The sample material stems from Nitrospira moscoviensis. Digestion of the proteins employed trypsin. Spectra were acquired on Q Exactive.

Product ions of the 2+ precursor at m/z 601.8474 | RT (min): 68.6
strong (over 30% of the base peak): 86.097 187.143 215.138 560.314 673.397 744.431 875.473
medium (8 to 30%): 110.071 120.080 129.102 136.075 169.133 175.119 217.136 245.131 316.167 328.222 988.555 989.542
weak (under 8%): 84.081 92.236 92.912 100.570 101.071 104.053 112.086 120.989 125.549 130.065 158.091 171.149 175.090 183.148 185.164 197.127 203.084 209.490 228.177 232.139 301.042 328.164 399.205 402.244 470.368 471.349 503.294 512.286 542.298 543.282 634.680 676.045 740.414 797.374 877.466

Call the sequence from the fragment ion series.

The precursor appears at m/z 601.8474 with charge 2+; its neutral mass is 1201.680 Da.

With water plus a proton (19.018) as the starting point, the y ladder from the C-terminus reads:
y1 175.119: +156.101 = R
y2 232.139: +57.020 = G
y4 402.244: +170.105 = a gap that fits A + V, or G + L/I (order open)
y5 503.294: +101.050 = T
y6 560.314: +57.020 = G
y7 673.397: +113.083 = L/I
y8 744.431: +71.034 = A
y9 875.473: +131.042 = M
y10 988.555: +113.082 = L/I
Last y -> MH+ (whole peptide): 214.13 = a gap that fits L/I + T (order open)

From the N-terminus, the b series, with one proton (1.007) as its origin:
b2 215.138: +214.131 = a gap that fits L/I + T (order open)
b3 328.222: +113.084 = L/I

What the steps support is {214.131}LMALGT{170.105}GR; they leave the rest open. L stands for leucine or isoleucine, which have the same mass.

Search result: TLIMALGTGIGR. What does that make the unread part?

Gap 214.131 -> TL (214.132)
Gap 170.105 -> GI (170.106)
Whole peptide: calculated 1201.685 Da, measured 1201.680.

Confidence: 0.99
Annotation: 175.119: y_1 | 232.139: y_2 | 402.244: y_4 | 503.294: y_5 | 560.314: y_6 | 673.397: y_7 | 744.431: y_8 | 875.473: y_9 | 988.555: y_10 | 215.138: b_2 | 328.222: b_3 | 158.091: y_1-NH3 | 542.298: y_6-H2O | 543.282: y_6-NH3 | 197.127: b_2-H2O | 512.286: b_5-H2O | 187.143: a_2 | 175.090: int MA-CO | 203.084: int MA | 217.136: int IM-CO | 245.131: int IM | 316.167: int IMA | 86.097: immonium L/I | 104.053: immonium M | 112.086: immonium R-NH3